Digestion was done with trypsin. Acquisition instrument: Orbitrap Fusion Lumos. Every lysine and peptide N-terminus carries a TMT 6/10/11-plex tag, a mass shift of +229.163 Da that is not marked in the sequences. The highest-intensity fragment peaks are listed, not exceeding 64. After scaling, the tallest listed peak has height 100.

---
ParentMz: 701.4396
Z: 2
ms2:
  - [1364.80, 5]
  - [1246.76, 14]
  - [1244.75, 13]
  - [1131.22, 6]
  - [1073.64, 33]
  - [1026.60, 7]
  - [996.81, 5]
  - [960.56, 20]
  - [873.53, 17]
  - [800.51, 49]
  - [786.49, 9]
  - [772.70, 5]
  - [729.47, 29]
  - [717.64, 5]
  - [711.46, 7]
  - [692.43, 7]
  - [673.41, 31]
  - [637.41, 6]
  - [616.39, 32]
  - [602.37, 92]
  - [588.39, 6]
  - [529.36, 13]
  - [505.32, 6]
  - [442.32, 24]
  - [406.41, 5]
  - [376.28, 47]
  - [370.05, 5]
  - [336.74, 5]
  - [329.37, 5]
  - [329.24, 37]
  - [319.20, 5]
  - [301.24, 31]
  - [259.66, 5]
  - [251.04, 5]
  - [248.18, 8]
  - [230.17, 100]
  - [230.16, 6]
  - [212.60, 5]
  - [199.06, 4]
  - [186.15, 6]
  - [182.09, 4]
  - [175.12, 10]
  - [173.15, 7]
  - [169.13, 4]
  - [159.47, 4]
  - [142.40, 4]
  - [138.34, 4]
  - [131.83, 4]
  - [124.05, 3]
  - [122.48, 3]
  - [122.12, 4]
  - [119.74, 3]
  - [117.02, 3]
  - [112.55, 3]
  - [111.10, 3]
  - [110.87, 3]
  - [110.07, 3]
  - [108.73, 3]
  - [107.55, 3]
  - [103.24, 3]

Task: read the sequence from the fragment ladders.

The precursor ion at m/z 701.4396 carries charge 2+, so its neutral mass is 1400.865 Da.

y series, read from the C-terminus, beginning at water plus a proton (19.018):
y1 376.28: +357.26 = K(+229.16)
y2 505.32: +129.04 = E
y3 602.37: +97.05 = P
y4 673.41: +71.04 = A
y5 786.49: +113.08 = L/I
y6 873.53: +87.04 = S
y7 960.56: +87.03 = S
y8 1073.64: +113.08 = L/I
From the last y ion to the whole peptide (MH+): 328.23 = V with the terminal +229.16

b series | from N-terminus | start H+ (1.007):
b1 329.24: +328.23 = V with the terminal +229.16
b2 442.32: +113.08 = L/I
b3 529.36: +87.04 = S
b4 616.39: +87.03 = S
b5 729.47: +113.08 = L/I
b6 800.51: +71.04 = A
b8 1026.60: +226.09 = a gap consistent with E + P
From the last b ion to the whole peptide (MH+, less water): 357.26 = K(+229.16)

The spectrum is assigned to VLSSLAPEK, calculated mass 1400.864 Da. The masses do not tell L from I, so that choice is not read from the ladders.

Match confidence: 99%
Fragment matches: 230.17 (tag ion); 301.24 (a_1); 329.24 (b_1); 376.28 (y_1); 442.32 (b_2); 505.32 (y_2); 529.36 (b_3); 588.39 (a_4); 602.37 (y_3); 616.39 (b_4); 673.41 (y_4); 692.43 (precursor-H2O^2); 711.46 (b_5-H2O); 729.47 (b_5); 786.49 (y_5); 800.51 (b_6); 873.53 (y_6); 960.56 (y_7); 1026.60 (b_8); 1073.64 (y_8)